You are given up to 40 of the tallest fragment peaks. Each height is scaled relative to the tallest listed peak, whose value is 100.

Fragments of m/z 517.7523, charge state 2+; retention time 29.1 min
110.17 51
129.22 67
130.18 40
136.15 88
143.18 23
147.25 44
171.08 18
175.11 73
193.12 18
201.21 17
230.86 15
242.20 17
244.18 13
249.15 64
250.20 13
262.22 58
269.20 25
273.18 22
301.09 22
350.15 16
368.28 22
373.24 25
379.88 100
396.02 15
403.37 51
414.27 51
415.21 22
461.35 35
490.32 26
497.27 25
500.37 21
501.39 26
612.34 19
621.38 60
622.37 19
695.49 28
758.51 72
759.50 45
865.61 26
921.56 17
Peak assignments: 379.88 y6++ | 136.15 imm. Y | 758.51 y6+ | 129.22 y1-H2O+ | 249.15 a2+ | 621.38 y5+ | 262.22 y2+ | 110.17 imm. H | 414.27 b3+ | 759.50 y6+ iso1 | 147.25 y1+ | 461.35 y7++ | 490.32 y4+ | 373.24 y3-H2O+ | 273.18 b4++ | 622.37 y5+ iso1 | 921.56 y7+ | 244.18 y2-H2O+
Proposed sequence: LYHMVEDK, probability 99%
Modified residues: none; Elemental formula: C46H71N11O14S; Calculated mass: 1033.4903 Da; Error: -0.2 ppm; Bond coverage: 6 of 7; Organism: Deinococcus radiodurans; Precursor neutral mass: 1033.490 Da

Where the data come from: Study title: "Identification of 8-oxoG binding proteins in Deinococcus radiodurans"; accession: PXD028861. The origin of the sample is Deinococcus radiodurans R1 = ATCC 13939 = DSM 20539. The sample: strain: R1 (ATCC 13939); material: whole-cell lysate; genotype: wild type; treatment: 8-oxoG-modified RNA bait; medium: TGY; time: harvested at OD600 0.8; extract: RNA affinity pull-down eluate. Proteolytic enzyme: trypsin. Tandem mass spectra were obtained by HCD. Low-resolution MS/MS; allow 0.5 m/z on fragment masses.